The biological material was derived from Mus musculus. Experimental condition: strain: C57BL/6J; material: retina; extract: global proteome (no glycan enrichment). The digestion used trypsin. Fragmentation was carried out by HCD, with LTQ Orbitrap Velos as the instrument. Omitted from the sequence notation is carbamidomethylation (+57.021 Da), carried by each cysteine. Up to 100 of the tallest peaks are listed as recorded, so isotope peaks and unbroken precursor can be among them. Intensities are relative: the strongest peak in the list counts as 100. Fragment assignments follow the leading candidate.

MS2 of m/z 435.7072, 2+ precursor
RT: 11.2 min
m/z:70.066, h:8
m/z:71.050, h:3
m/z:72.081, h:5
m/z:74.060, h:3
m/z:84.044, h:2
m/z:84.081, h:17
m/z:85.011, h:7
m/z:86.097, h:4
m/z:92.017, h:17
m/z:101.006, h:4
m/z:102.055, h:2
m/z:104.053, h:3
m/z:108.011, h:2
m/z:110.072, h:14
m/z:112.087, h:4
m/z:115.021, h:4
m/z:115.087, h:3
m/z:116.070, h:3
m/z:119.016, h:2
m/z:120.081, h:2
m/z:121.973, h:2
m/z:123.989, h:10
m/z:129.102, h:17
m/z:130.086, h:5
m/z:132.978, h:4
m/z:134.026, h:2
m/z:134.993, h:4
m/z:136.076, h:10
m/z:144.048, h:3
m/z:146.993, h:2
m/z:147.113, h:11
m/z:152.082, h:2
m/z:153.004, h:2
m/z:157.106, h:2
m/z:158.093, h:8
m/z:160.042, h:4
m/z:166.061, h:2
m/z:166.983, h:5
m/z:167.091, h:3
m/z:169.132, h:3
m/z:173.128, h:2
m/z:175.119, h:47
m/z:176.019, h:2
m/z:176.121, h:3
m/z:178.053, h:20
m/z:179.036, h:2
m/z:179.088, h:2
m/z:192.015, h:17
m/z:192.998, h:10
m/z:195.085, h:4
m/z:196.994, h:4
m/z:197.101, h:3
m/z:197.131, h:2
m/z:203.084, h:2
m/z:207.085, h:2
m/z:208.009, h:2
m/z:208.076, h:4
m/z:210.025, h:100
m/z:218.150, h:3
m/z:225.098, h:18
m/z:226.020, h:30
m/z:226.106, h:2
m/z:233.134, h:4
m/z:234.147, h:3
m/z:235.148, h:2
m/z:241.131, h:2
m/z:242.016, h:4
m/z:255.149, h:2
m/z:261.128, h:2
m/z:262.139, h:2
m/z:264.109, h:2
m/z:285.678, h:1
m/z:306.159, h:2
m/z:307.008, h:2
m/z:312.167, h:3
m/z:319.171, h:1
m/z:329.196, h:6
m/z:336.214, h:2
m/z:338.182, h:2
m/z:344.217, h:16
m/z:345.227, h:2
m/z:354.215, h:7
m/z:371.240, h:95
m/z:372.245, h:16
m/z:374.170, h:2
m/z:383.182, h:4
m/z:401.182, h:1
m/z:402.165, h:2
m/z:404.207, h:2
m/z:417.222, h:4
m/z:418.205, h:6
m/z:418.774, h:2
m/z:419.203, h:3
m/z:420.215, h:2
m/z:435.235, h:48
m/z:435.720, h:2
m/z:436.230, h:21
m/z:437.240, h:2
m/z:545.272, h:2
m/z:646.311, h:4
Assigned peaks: y1 +R (175.12) | y3 +GP (329.20) | y5 +SE (545.27) | y6 +T (646.31) | b2 +SH (225.10) | y1-NH3 (158.09) | y2-NH3 (255.15) | y3-NH3 (312.17) | y7-H2O²⁺ (383.18) | b2-H2O (207.09) | a2 (197.10) | P immonium (70.07) | T immonium (74.06) | E-H2O immonium (84.04) | E immonium (102.06) | H immonium (110.07) | R-NH3 immonium (112.09) | y1 M+1 (176.12)
Rank 1: SHTSEGPR
Probability: 0.95
Mods: none | Elemental formula: C34H55N13O14 | Calculated monoisotopic mass: 869.3991 Da | Protein match: Protein NDRG1 (Ndrg1, Q62433) | Species: Mus musculus